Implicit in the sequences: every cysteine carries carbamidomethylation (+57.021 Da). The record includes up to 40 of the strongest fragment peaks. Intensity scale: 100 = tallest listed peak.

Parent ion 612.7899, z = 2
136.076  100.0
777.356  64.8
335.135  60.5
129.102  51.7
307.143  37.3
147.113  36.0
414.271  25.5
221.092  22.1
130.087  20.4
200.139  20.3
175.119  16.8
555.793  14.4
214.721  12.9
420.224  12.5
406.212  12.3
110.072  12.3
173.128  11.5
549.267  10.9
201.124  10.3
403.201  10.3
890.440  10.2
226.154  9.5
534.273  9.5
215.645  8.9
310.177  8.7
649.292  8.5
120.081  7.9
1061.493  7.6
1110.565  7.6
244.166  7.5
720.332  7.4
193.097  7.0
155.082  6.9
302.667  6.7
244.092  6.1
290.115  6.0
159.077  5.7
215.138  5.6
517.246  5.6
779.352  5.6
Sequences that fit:
  YGNIGADQVCK, very high
Modifications: only the fixed ones; Error: +3.9 ppm; Intensity explained: 66%; Bonds covered: 10 of 10; Protein match: Fibronectin type III-like domain-containing protein (LOC100826449, I1IF60); Residues: 376-386; Neutral mass: 1223.565 Da
Peaks accounted for:
147.113 y1
307.143 y2
406.212 y3
534.273 y4
649.292 y5
720.332 y6
777.356 y7
890.440 y8
1061.493 y10
221.092 b2
335.135 b3
129.102 y1-H2O
130.087 y1-NH3
290.115 y2-NH3
517.246 y4-NH3
193.097 a2
244.092 DQ internal
136.076 imm. Y

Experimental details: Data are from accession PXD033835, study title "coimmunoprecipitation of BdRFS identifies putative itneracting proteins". The origin of the sample is Brachypodium distachyon. Conditions of this sample: material: leaf; health: healthy; extract: co-immunoprecipitation eluate, in-gel trypsin digest. Digestion protease: trypsin. Acquired on Q Exactive HF with HCD.